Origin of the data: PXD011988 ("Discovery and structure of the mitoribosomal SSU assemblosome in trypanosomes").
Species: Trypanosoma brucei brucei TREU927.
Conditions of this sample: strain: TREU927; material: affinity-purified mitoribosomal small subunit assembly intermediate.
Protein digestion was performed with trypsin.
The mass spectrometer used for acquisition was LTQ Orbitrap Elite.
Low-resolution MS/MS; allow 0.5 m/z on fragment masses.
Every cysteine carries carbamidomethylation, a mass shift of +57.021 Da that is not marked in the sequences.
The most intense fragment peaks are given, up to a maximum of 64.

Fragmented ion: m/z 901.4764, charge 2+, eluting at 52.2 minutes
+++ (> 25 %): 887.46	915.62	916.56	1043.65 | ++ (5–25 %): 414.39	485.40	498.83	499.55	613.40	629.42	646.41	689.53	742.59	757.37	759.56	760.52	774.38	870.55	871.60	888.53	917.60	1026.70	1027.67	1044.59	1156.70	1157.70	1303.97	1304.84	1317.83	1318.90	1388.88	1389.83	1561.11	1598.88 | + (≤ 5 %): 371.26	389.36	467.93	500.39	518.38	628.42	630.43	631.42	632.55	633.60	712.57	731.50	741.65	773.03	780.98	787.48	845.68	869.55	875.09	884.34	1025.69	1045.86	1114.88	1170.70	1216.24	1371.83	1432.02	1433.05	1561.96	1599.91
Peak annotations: 414.39: y4, 485.40: y5 +A, 689.53: y7 +GF, 915.62: y9 +PE, 1043.65: y10 +Q, 1156.70: y11 +L, 1303.97: y12 +F, 1432.02: y13 +Q, 780.98: y14^2 +E, 371.26: b3 +IQE, 646.41: b5 +QF, 759.56: b6 +L, 887.46: b7 +Q, 1170.70: b10 +PEG, 1317.83: b11 +F, 1388.88: b12 +A, 1598.88: b14 +PI, 1025.69: y10-18, 1026.70: y10-17, 628.42: b5-18, 629.42: b5-17, 741.65: b6-18, 742.59: b6-17, 869.55: b7-18, 870.55: b7-17, 1371.83: b12-17, 731.50: a6, 630.43: b5-17+i, 760.52: b6+i, 871.60: b7-17+i, 888.53: b7+i, 916.56: y9+i, 1027.67: y10-17+i, 1044.59: y10+i, 1304.84: y12+i, 1318.90: b11+i, 1389.83: b12+i, 1433.05: y13+i, 1599.91: b14+i
Match: IQEQFLQPEGFAPIGK 0.99
Mods: none
Explained intensity: 82%
Backbone bonds with an ion: 11 of 15
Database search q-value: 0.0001
Residues the ladder does not order: I1-Q2, P8-E9, P13-I14, G15-K16